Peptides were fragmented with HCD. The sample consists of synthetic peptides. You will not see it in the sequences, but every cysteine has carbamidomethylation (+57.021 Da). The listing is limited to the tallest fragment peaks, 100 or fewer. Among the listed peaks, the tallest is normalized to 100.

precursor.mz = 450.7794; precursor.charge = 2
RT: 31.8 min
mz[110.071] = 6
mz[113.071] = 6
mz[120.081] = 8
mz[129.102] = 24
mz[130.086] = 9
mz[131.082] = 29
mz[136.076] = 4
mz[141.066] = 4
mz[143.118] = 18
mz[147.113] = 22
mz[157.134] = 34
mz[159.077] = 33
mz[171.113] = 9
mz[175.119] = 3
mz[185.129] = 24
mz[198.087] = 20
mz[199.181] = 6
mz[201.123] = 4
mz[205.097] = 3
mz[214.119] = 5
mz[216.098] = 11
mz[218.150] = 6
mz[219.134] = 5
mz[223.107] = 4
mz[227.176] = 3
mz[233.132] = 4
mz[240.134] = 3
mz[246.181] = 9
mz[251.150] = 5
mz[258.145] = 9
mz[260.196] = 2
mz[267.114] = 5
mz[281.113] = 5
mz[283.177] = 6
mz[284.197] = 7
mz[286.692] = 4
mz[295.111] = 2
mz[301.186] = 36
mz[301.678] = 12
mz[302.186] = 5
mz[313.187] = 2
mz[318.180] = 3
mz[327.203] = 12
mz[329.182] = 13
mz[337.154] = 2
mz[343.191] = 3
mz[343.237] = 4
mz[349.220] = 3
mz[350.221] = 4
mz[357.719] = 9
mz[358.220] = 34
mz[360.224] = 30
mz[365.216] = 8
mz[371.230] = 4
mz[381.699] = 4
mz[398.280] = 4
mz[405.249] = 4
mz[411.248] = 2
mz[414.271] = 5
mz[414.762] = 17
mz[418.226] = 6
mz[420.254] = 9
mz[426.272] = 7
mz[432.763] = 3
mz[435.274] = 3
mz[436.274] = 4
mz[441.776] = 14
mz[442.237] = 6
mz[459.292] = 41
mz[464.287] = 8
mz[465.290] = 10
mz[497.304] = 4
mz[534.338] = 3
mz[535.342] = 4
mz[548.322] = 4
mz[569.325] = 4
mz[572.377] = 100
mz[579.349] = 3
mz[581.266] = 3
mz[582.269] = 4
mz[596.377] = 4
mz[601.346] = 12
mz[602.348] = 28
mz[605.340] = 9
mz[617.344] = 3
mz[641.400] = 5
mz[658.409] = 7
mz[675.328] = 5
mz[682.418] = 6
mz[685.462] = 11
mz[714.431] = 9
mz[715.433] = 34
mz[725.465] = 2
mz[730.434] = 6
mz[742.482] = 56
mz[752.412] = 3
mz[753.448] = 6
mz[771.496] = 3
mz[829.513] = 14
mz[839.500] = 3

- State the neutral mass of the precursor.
  Computed: 899.544 Da. Method: (m/z − 1.00728) × 2.

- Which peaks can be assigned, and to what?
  [(129.102, "y1-H2O"), (130.086, "y1-NH3"), (131.082, "a2"), (141.066, "b2-H2O"), (143.118, "int GI-CO"), (147.113, "y1"), (159.077, "b2"), (171.113, "int GI"), (198.087, "b3-H2O"), (199.181, "int IL-CO"), (214.119, "int VN"), (216.098, "b3"), (227.176, "int IL"), (240.134, "int SGI-H2O"), (246.181, "y2"), (258.145, "int SGI"), (284.197, "int GIL"), (286.692, "y5++"), (301.186, "a4"), (313.187, "int VNV"), (327.203, "int LVN"), (329.182, "b4"), (343.237, "y6++"), (360.224, "y3"), (371.230, "int SGIL"), (426.272, "int LVNV"), (441.776, "p-H2O++"), (459.292, "y4"), (572.377, "y5"), (685.462, "y6"), (742.482, "y7"), (829.513, "y8")]

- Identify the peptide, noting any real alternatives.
  1. ASGILVNVK, 99%

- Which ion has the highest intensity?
  m/z: 572.377 | Ion: y5 | Description: the last 5 residues (LVNVK), charge 1+

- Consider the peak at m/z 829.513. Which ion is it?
  The peak at m/z 829.513 is the ion y8, which here means the last 8 residues (SGILVNVK), charge 1+.

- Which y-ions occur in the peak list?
  y1, y2, y3, y4, y5, y6, y7 and y8.

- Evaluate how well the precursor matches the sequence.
  Taking 450.7793 as the calculated m/z, the error equals +0.3 ppm.